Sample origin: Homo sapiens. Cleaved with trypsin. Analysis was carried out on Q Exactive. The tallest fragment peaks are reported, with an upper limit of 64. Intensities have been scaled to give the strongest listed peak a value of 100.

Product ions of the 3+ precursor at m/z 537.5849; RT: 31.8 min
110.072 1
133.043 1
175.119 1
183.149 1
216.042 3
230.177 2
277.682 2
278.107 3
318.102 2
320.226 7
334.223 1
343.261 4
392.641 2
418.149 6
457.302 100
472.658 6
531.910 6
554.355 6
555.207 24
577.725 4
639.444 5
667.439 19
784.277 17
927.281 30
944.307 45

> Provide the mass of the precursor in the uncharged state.
1609.733 Da = 3 × (m/z − 1.00728).

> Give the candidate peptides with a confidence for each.
1. [TMT6plex]-INPIC[Carbamidomethyl]NDHY[Phospho]R	0.99

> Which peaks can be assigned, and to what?
immonium H = 110.072, immonium C(cam) = 133.043, y1 = 175.119, immonium Y(ph) = 216.042, y3++ = 278.107, y5++ = 392.641, y2 = 418.149, b2 = 457.302, y6++ = 472.658, prec-NH3+++ = 531.910, b3 = 554.355, y3 = 555.207, y8++ = 577.725, a4 = 639.444, b4 = 667.439, y5 = 784.277, y6-NH3 = 927.281, y6 = 944.307

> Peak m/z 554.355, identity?
What appears at m/z 554.355 is b3, namely the first 3 residues (INP), charge 1+.